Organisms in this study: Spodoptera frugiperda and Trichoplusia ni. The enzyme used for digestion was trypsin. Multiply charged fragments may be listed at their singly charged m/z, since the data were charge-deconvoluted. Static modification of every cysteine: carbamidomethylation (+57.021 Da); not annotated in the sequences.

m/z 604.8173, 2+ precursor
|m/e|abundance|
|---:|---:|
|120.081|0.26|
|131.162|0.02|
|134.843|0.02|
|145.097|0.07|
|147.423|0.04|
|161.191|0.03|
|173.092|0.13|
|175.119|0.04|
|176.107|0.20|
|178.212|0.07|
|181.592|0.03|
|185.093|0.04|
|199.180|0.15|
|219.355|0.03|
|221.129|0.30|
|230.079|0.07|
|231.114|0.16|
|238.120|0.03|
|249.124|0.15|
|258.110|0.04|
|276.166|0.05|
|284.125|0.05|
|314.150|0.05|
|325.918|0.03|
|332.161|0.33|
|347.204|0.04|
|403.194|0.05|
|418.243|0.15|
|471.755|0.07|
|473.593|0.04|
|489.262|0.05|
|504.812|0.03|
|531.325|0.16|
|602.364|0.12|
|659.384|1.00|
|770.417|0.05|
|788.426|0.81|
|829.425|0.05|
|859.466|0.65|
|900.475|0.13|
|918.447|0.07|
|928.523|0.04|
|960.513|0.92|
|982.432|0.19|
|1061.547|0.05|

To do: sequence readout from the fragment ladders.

Neutral mass 1207.620 Da (precursor m/z 604.8173, 2+).

y series read C-terminus first; origin at water plus a proton (19.018):
y1 175.119: +156.101 = R
y2 276.166: +101.047 = T
y3 347.204: +71.038 = A
y4 418.243: +71.039 = A
y5 531.325: +113.082 = L/I
y6 602.364: +71.039 = A
y7 659.384: +57.020 = G
y8 788.426: +129.042 = E
y9 859.466: +71.040 = A
y10 960.513: +101.047 = T
From the final y ion to the whole peptide (MH+): 248.11 = possibly F + T

Putting the steps together: <gap 248.11>TAEGALAATR. This is not a full sequence. Each L may be isoleucine.

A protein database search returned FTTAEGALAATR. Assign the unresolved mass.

The gap of 248.11 is FT, calculated 248.116.
Calculated mass 1207.620 Da; observed 1207.620 Da.

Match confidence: 99%
Peak annotations:
- 120.081: immonium F
- 145.097: int TA-CO
- 173.092: int TA
- 175.119: y1
- 221.129: a2
- 231.114: b2-H2O
- 249.124: b2
- 258.110: int AEG
- 276.166: y2
- 332.161: b3-H2O
- 347.204: y3
- 403.194: b4-H2O
- 418.243: y4
- 471.755: y10-H2O^2
- 531.325: y5
- 602.364: y6
- 659.384: y7
- 770.417: y8-H2O
- 788.426: y8
- 859.466: y9
- 960.513: y10